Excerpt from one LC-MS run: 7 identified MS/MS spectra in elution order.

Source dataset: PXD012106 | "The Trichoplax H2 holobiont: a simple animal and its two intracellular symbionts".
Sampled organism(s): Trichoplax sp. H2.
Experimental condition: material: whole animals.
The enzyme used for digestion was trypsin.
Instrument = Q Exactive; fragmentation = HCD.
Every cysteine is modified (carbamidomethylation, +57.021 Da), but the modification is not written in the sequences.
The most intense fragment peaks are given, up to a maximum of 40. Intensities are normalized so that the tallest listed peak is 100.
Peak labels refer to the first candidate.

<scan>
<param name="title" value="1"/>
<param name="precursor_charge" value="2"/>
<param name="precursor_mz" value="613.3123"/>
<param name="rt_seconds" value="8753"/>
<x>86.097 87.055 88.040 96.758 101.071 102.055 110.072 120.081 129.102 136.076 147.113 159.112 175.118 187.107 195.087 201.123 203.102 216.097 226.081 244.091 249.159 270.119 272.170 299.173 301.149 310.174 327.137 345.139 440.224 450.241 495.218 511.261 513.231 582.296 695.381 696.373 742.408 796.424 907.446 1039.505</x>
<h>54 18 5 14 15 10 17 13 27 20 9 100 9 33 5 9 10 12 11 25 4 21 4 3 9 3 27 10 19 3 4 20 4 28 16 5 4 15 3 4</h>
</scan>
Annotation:
270.119 y2
327.137 y3
440.224 y4
511.261 y5
582.296 y6
695.381 y7
796.424 y8
1039.505 y10
187.107 b2
301.149 b3
513.231 b5-H2O
159.112 a2
195.087 internal-GH
216.097 internal-NE-CO
226.081 internal-NE-H2O
244.091 internal-NE
345.139 internal-NET
86.097 Imm-L/I
87.055 Imm-N
102.055 Imm-E
110.072 Imm-H
Call: SVNETLAALGHN [very strong, 99%]
Modifications: none | Bonds covered: 9 of 11 | Observed mass: 1224.610 Da | Order taken from the database: S1-V2, H11-N12

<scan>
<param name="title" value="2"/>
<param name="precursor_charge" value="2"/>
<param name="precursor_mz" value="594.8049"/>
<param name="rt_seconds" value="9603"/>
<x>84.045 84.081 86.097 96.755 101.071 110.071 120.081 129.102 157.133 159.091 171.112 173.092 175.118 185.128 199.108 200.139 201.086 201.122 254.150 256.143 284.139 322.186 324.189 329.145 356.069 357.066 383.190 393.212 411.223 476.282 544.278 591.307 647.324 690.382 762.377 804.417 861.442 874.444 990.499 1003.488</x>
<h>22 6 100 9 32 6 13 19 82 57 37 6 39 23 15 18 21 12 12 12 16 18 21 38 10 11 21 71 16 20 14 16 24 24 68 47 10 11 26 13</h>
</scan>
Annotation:
175.118 y1
476.282 y4
591.307 y5
690.382 y6
804.417 y7
990.499 y8
544.278 y9++
199.108 b2
171.112 a2
329.145 internal-NVD
86.097 Imm-L/I
159.091 Imm-W
Call: TPWNVDTLSR [very strong, 99%]
Modifications: none | Bonds covered: 7 of 9 | Observed mass: 1187.595 Da | Order taken from the database: T7-S9

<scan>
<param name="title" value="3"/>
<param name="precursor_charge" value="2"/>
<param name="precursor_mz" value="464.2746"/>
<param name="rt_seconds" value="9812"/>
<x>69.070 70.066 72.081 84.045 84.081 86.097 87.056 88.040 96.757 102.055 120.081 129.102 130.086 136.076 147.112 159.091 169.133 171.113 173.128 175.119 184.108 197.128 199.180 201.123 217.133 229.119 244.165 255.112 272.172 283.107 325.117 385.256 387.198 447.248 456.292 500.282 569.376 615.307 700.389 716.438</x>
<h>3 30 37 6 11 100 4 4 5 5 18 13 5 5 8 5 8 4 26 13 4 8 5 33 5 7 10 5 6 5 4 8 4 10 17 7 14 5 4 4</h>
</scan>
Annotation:
175.119 y1
385.256 y3
456.292 y4
569.376 y5
716.438 y6
87.056 a1
184.108 a2
70.066 Imm-P
86.097 Imm-L/I
120.081 Imm-F
Call: NPFLAPIR [very strong, 99%]
Modifications: none | Bonds covered: 5 of 7 | Observed mass: 926.535 Da | Order taken from the database: N1-P2, P6-I7

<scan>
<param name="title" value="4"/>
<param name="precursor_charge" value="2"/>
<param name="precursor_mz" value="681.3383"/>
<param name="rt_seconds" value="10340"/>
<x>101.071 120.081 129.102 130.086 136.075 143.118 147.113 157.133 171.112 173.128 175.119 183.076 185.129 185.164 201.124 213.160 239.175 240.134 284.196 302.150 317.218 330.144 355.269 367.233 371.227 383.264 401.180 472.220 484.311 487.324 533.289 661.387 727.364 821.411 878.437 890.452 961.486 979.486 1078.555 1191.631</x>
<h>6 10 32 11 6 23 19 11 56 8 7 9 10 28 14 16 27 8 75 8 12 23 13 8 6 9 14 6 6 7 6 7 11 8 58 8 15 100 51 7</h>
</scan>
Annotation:
147.113 y1
533.289 y5
890.452 y9
961.486 y10
330.144 b3
401.180 b4
472.220 b5
129.102 y1-H2O
130.086 y1-NH3
302.150 a3
101.071 Imm-Q
120.081 Imm-F
Call: (pyro)-QFAAANATAGTVEK [strong, 90%]
Modifications: cyclisation to pyroglutamate on the N-terminus | Bonds covered: 5 of 13 | Observed mass: 1360.662 Da | Order taken from the database: Q1-A3, N6-A9, G10-E13

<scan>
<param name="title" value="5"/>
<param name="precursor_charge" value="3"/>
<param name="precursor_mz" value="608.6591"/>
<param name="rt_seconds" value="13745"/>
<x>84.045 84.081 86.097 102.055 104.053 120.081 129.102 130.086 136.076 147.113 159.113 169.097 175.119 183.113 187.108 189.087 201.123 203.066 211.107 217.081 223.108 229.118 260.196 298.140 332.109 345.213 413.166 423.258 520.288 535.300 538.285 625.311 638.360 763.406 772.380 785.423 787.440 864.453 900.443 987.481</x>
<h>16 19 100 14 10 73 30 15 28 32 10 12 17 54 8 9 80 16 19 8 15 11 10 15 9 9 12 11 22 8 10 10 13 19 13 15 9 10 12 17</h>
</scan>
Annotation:
175.119 y1
520.288 y4
763.406 y7
864.453 y8
84.081 Imm-K-NH3
86.097 Imm-L/I
120.081 Imm-F
Call: SKDLAAINFTGSVPTFR [strong, 90%]
Modifications: none | Bonds covered: 4 of 16 | Observed mass: 1822.955 Da | Order taken from the database: S1-F9, G11-V13, P14-F16

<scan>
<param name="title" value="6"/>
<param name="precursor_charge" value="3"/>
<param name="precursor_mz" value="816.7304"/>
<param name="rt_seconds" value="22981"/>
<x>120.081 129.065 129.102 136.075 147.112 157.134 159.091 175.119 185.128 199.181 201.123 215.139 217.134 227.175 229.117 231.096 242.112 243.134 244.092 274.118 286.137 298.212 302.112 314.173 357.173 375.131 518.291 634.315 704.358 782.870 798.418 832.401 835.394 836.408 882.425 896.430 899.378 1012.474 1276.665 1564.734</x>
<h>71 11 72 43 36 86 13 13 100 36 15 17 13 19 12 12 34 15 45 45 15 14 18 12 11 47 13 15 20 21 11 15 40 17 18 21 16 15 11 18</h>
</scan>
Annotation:
147.112 y1
634.315 y5
1564.734 y14
782.870 y14++
832.401 y15++
896.430 y16++
185.128 b2
298.212 b3
129.102 y1-H2O
157.134 a2
244.092 internal-GAD
314.173 internal-ALE
357.173 internal-EQV
Call: IALETEQVGADIMTNLDSDREK [strong, 90%]
Modifications: none | Bonds covered: 7 of 21 | Observed mass: 2447.169 Da | Order taken from the database: I1-A2, E4-E6, G9-D17, S18-E21

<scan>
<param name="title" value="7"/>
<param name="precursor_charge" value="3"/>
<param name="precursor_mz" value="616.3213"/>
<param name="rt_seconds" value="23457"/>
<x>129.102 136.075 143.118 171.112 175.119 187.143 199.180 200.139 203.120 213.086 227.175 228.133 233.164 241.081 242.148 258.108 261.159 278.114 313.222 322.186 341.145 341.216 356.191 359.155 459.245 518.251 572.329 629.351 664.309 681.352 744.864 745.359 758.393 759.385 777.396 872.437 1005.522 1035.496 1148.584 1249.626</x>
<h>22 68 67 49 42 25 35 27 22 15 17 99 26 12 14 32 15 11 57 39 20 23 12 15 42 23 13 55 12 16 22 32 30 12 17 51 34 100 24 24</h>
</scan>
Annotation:
175.119 y1
322.186 y2
459.245 y3
572.329 y4
629.351 y5
758.393 y6
872.437 y7
1035.496 y8
518.251 y8++
1148.584 y9
1249.626 y10
171.112 b2
228.133 b3
341.216 b4
744.864 y12-H2O++
745.359 y12-NH3++
681.352 b7-H2O
143.118 a2
200.139 a3
313.222 a4
242.148 internal-IQ
258.108 internal-QE
278.114 internal-YN
341.145 internal-QET-H2O
356.191 internal-GGIQ
359.155 internal-QET
136.075 Imm-Y
Call: IGGIQETIYNEGLHFR [very strong, 99%]
Modifications: none | Bonds covered: 13 of 15 | Observed mass: 1845.942 Da | Order taken from the database: I1-G2, Q5-E6